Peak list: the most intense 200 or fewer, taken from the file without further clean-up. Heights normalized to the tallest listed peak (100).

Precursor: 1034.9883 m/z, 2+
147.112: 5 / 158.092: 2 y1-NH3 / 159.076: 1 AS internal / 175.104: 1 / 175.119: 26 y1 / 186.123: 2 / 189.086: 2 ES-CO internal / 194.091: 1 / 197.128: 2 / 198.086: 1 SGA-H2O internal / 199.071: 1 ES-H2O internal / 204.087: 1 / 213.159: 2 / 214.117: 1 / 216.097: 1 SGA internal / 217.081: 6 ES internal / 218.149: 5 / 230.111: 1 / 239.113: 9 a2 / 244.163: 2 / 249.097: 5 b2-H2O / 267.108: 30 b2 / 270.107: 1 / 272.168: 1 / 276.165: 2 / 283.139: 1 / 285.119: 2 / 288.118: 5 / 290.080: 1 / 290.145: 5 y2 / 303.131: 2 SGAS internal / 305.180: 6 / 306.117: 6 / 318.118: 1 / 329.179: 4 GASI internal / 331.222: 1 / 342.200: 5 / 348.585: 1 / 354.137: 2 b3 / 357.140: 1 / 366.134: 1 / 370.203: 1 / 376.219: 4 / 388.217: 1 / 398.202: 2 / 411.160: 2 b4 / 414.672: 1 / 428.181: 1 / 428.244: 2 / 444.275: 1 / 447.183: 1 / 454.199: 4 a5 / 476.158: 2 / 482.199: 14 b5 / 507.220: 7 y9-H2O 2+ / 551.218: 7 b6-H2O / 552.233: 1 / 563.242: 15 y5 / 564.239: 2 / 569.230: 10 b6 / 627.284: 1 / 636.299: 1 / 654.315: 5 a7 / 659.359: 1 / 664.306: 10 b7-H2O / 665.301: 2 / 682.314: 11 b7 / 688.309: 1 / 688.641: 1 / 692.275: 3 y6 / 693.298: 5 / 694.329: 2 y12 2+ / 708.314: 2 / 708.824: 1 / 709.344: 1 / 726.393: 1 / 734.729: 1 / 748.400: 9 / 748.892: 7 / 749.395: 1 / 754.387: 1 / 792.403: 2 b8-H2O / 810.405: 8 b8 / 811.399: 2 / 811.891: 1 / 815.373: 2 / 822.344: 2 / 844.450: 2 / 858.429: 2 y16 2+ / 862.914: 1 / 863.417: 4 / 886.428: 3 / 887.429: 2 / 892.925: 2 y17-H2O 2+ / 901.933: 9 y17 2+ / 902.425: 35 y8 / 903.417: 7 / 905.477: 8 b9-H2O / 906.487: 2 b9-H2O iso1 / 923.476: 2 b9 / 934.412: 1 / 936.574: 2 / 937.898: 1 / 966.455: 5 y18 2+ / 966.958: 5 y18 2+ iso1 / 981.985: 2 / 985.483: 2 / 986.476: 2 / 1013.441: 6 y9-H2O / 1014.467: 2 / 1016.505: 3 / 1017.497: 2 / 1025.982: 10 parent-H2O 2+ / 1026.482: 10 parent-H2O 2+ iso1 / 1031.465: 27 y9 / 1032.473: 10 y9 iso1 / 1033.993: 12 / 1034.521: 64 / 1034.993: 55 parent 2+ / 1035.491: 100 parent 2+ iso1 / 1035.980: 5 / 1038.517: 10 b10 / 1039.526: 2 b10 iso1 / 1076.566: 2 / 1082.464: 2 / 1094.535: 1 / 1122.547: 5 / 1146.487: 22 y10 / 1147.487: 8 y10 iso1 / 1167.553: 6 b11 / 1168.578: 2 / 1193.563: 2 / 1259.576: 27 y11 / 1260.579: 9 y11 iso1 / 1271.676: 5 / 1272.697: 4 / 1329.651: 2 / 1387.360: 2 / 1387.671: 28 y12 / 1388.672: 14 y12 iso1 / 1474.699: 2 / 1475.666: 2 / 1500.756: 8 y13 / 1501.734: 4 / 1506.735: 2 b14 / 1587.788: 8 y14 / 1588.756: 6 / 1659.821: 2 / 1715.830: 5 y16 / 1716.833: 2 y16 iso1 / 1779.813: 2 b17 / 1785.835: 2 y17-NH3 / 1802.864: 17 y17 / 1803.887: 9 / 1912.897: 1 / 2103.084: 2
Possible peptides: {"HESGASIKIDEPLEGSEDR": "good"}
Modified residues: none
Calculated mass: 2067.9709 Da
Mass error: -4.3 ppm
Bond coverage: 15 of 18
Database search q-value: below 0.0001
Protein match: Heterogeneous nuclear ribonucleoprotein K (HNRNPK, P61978)
Residues whose order the peaks leave open: P12-L13, G15-E17

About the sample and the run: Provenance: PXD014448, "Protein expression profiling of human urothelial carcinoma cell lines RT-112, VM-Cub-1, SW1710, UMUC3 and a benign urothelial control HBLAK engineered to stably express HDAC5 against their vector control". Organism: Homo sapiens. Recorded for this sample: strain: UM-UC-3; material: cultured cells; genotype: empty vector control; health: urothelial carcinoma; medium: DMEM GlutaMAX with 10% fetal calf serum. The enzyme used for digestion was trypsin. The measurements used Q Exactive as the mass spectrometer and HCD for fragmentation.